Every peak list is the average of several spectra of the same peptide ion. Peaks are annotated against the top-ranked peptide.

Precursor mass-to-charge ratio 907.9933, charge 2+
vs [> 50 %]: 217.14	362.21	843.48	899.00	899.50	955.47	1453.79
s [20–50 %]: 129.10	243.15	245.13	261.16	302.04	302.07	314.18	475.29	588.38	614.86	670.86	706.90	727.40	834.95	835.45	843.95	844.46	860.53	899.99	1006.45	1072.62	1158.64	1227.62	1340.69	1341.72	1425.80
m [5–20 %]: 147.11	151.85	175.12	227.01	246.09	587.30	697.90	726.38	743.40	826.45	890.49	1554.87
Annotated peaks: {"y1": 147.11, "y2": 261.16, "y3": 362.21, "y4": 475.29, "y5": 588.38, "y8": 860.53, "y10": 1072.62, "y11 2+": 614.86, "b2": 245.13, "b6": 587.30, "b7": 743.40, "b9": 955.47, "b12": 1227.62, "b13": 1340.69, "b13 2+": 670.86, "b14": 1453.79, "b14 2+": 727.40, "b15": 1554.87, "b16 2+": 834.95, "y1-H2O": 129.10, "y2-H2O": 243.15, "b7-NH3": 726.38, "b16-NH3 2+": 826.45, "a2": 217.14, "a14": 1425.80, "p-H2O 2+": 899.00, "p-NH3 2+": 899.50, "b16 2+ 13C": 835.45, "p-NH3 2+ 13C": 899.99}
Suggested sequence: MIGGIDRPDSGKIITNK, 0.99
PTMs: none; Chemical formula: C77H135N23O25S; Bond coverage: 9 of 16

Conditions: The sample was obtained from Escherichia coli. Fragmentation mode: HCD.